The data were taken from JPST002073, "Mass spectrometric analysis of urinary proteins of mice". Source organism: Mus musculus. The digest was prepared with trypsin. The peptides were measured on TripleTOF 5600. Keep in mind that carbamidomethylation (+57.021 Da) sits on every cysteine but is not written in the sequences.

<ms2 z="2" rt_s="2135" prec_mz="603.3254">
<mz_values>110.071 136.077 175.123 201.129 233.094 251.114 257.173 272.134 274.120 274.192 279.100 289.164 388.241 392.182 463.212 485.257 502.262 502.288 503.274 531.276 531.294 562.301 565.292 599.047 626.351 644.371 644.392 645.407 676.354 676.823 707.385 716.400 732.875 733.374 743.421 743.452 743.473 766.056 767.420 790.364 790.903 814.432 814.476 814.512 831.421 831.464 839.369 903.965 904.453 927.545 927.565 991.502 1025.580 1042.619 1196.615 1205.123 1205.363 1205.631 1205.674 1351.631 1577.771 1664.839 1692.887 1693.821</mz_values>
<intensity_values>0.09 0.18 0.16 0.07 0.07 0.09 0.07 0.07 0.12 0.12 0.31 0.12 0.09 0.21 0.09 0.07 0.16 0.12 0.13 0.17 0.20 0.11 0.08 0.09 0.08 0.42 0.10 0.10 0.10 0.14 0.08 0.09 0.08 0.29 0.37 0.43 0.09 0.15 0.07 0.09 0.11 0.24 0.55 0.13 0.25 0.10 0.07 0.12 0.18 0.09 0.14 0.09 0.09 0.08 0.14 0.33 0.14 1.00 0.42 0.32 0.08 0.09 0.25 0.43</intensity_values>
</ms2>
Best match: YDIAVIQEVR (prob. 99%)
Elemental formula: C54H88N14O17
Error: -7.4 ppm
Bonds covered: 6 of 9
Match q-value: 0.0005
Precursor neutral mass: 1204.636 Da
Assignments: Imm-Y = 136.077, y2 = 274.192, b2 = 279.100, b3 = 392.182, b4 = 463.212, y4 = 531.294, y5-H2O = 626.351, y5 = 644.371, y6 = 743.452, y7 = 814.476, y8 = 927.565, y9-NH3 = 1025.580